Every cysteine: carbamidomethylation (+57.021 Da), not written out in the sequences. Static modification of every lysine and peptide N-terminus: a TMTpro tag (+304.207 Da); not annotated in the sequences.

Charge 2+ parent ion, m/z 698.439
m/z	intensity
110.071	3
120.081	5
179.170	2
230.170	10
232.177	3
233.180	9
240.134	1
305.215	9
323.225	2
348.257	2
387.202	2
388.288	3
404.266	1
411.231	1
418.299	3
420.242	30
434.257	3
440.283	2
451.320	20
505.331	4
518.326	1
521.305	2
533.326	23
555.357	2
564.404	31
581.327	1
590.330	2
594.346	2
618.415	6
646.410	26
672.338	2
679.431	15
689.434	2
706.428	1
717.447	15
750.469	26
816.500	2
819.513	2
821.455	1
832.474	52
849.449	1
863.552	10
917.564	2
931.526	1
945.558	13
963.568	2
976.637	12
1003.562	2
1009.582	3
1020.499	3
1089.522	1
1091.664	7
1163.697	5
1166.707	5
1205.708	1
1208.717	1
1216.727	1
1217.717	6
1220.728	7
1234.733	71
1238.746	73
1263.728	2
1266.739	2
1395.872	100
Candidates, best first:
* DLIADLK (prob. 0.99)
PTMs: only the fixed ones
Molecular formula: C51[13C]14H112N10[15N]4O18
Calculated mass: 1394.8630 Da
Intensity explained: 60%
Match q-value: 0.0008
Observed mass: 1394.863 Da
Order not shown by the fragments: none
Fragment matches: 451.320 (y1), 564.404 (y2), 679.431 (y3), 750.469 (y4), 863.552 (y5), 976.637 (y6), 420.242 (b1), 533.326 (b2), 646.410 (b3), 717.447 (b4), 832.474 (b5), 945.558 (b6), 505.331 (a2), 618.415 (a3), 917.564 (a6), 689.434 (precursor-H2O 2+), 1395.872 (precursor), 305.215 (whole tag)

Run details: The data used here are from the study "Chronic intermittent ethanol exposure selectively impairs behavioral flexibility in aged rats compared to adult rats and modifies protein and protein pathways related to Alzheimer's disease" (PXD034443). Species sampled: Rattus norvegicus. The digesting enzyme was trypsin. Source instrument: Q Exactive HF.